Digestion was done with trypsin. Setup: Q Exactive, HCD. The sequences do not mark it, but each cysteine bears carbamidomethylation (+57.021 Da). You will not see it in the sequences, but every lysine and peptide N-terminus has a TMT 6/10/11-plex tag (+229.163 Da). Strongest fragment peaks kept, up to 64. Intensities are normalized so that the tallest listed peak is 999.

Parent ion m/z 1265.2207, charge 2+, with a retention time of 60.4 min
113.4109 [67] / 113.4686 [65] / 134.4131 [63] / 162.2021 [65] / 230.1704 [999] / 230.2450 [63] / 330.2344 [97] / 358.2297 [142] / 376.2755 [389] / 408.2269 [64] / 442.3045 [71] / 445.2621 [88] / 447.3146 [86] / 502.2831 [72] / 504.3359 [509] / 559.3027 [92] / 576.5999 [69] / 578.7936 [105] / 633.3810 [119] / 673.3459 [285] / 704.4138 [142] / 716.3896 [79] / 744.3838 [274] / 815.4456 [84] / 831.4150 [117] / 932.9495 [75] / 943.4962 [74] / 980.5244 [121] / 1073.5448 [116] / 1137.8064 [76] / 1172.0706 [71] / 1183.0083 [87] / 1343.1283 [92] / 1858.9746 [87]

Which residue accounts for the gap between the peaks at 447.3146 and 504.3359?
The spacing of 57.0213 matches glycine (G), whose residue mass is 57.0215.

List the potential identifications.
1. QSNNASLETLLALLQAEGAK | confident, 99%

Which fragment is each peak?
376.28 (y1) | 447.31 (y2) | 504.34 (y3) | 633.38 (y4) | 704.41 (y5) | 358.23 (b1) | 445.26 (b2) | 559.30 (b3) | 673.35 (b4) | 744.38 (b5) | 831.42 (b6) | 1073.54 (b8) | 815.45 (y6-NH3) | 330.23 (a1) | 716.39 (a5) | 230.17 (cleaved tag)

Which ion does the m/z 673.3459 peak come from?
The ion b4 gives the peak at m/z 673.3459; it corresponds to the first 4 residues (QSNN), charge 1+.

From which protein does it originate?
Vacuolar protein sorting-associated protein 37B (Vps37b, Q8R0J7), residues 97 to 116.

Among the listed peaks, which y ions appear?
y1, y2, y3, y4 and y5.